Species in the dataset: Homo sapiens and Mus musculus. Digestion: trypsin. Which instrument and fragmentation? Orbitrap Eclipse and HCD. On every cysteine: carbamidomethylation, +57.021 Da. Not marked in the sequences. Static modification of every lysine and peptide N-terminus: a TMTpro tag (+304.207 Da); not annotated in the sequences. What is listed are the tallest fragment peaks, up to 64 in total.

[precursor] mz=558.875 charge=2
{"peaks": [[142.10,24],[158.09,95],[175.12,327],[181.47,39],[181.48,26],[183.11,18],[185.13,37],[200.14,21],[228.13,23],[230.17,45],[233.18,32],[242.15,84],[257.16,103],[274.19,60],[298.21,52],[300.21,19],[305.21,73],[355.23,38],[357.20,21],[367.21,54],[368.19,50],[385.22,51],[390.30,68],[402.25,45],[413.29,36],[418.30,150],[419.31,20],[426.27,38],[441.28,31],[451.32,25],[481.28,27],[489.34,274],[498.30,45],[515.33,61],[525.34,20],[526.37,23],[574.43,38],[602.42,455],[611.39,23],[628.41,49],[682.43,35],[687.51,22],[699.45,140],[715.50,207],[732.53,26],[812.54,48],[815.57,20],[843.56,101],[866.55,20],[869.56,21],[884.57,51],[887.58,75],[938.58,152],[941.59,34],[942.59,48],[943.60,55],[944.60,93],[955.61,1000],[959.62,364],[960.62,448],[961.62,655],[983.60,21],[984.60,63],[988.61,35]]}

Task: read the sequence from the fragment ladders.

Precursor m/z = 558.875, charge = 2+, neutral mass = 1115.735 Da.

Take water plus a proton (19.018) as the start and read the y series from the C-terminus:
y1 175.12: +156.10 = R
y2 274.19: +99.07 = V
y3 402.25: +128.06 = Q
y4 515.33: +113.08 = L/I
y5 628.41: +113.08 = L/I
y6 699.45: +71.04 = A
From the last y ion to the intact peptide (MH+): 417.29 = L/I with the terminal +304.21

b fragments, read from the N-terminus, starting with one proton (1.007):
b1 418.30: +417.29 = L/I with the terminal +304.21
b2 489.34: +71.04 = A
b3 602.42: +113.08 = L/I
b4 715.50: +113.08 = L/I
b5 843.56: +128.06 = Q
End of the b ladder to MH+ - H2O: 255.17 = maybe R + V; order not shown

Matched peptide: LALLQVR. Calculated mass: 1115.735 Da. The mass differences alone cannot distinguish L from I.

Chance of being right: 99%
Fragment assignments: [(158.09, "y1-NH3"), (175.12, "y1"), (257.16, "y2-NH3"), (274.19, "y2"), (298.21, "int(ALL)"), (305.21, "cleaved tag"), (355.23, "int(LLQ)"), (385.22, "y3-NH3"), (390.30, "a1"), (402.25, "y3"), (418.30, "b1"), (426.27, "int(ALLQ)"), (489.34, "b2"), (498.30, "y4-NH3"), (515.33, "y4"), (574.43, "a3"), (602.42, "b3"), (611.39, "y5-NH3"), (628.41, "y5"), (682.43, "y6-NH3"), (687.51, "a4"), (699.45, "y6"), (715.50, "b4"), (815.57, "a5"), (843.56, "b5")]